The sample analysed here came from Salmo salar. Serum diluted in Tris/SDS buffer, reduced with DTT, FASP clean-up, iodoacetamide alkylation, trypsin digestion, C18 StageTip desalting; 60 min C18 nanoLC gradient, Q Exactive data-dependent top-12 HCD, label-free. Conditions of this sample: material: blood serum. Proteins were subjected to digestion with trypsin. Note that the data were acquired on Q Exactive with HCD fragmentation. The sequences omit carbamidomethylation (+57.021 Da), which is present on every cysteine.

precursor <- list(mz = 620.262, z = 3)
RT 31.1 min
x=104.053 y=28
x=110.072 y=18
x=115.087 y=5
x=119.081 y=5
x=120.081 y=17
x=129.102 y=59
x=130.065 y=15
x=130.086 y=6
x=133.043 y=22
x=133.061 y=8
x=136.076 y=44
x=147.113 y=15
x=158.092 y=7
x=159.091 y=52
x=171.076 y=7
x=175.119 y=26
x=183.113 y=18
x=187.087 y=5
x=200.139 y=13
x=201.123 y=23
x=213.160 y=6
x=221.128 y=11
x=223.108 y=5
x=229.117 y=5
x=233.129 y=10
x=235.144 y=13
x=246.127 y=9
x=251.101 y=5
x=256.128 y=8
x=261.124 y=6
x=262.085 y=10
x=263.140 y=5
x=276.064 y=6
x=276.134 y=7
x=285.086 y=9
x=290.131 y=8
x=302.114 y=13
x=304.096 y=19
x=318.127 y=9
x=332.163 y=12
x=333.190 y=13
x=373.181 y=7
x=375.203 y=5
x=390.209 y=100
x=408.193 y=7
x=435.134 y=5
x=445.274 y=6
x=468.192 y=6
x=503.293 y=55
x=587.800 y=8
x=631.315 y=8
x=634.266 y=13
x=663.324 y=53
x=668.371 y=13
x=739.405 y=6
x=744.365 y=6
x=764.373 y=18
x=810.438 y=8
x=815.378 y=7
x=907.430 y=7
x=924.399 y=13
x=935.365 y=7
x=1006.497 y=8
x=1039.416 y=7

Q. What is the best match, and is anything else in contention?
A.
* AKDGMMWDCTCIGSAR	99%

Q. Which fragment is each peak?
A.
104.053  M immonium
133.043  C(cam) immonium
158.092  y1-NH3
159.091  W immonium
175.119  y1
183.113  b2-NH3
200.139  b2
262.085  int(CT)
276.064  int(DC)
290.131  int(MW-CO)
302.114  int(WD)
304.096  int(DGM)
318.127  int(MW)
332.163  y6^2
333.190  y3
373.181  y4-NH3
390.209  y4
435.134  int(DGMM)
468.192  b8^2
503.293  y5
634.266  b6
663.324  y6
764.373  y7
924.399  y8
935.365  b8
1039.416  y9

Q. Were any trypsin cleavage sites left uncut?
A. After K2; 1 in total.

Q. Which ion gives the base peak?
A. m/z 390.209 is identified as y4, representing the last 4 residues (GSAR), charge 1+.